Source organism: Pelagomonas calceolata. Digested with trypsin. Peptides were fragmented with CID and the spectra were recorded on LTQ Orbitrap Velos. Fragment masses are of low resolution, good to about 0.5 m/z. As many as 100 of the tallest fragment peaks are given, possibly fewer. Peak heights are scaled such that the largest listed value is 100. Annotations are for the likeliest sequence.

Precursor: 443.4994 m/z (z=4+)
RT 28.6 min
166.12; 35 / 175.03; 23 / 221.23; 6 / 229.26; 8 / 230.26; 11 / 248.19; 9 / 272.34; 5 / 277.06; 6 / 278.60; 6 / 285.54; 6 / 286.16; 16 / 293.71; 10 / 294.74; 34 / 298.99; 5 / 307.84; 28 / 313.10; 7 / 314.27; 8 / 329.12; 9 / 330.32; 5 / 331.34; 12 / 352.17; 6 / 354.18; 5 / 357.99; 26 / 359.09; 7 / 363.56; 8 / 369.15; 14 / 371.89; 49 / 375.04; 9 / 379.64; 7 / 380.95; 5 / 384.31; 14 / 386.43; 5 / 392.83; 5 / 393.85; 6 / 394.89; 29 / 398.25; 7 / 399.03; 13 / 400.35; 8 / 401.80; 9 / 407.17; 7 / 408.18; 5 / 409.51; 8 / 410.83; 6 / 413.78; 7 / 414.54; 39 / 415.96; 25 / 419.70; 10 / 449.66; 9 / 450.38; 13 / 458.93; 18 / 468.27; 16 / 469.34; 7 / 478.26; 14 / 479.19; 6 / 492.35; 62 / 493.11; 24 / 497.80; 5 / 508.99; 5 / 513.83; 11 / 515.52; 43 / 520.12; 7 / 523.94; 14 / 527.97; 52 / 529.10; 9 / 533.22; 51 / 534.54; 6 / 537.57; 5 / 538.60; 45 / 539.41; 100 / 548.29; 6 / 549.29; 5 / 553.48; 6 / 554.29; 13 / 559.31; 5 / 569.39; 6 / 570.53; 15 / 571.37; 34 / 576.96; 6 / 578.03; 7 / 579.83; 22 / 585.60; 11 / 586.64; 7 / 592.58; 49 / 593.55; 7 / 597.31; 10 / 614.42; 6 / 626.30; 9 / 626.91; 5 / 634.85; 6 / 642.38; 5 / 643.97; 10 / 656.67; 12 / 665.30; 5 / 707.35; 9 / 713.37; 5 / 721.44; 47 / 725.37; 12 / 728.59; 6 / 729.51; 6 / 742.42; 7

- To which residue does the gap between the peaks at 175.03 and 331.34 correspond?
  The difference is 156.31, which corresponds to arginine (R), residue mass 156.10.

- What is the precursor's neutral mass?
  By the relation M = (m/z − 1.00728) × 4, M is 1769.968 Da.

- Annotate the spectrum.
  492.35: b6++
527.97: b7++
533.22: b11+++
592.58: b8++
371.89: b4++
515.52: y8++
166.12: y2++
294.74: y4++
394.89: y6++
307.84: b3++
175.03: y1
458.93: y7++
468.27: b2-NH3
331.34: y2
725.37: b4-NH3
656.67: b9++
643.97: y10++
597.31: b3-NH3
742.42: b4
469.34: b2-NH3 iso1
614.42: b3

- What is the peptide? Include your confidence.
  [TMT6plex]-RVEQLQAEQERR, 99%

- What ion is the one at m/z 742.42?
  m/z 742.42 corresponds to b4, i.e. the first 4 residues (RVEQ), charge 1+.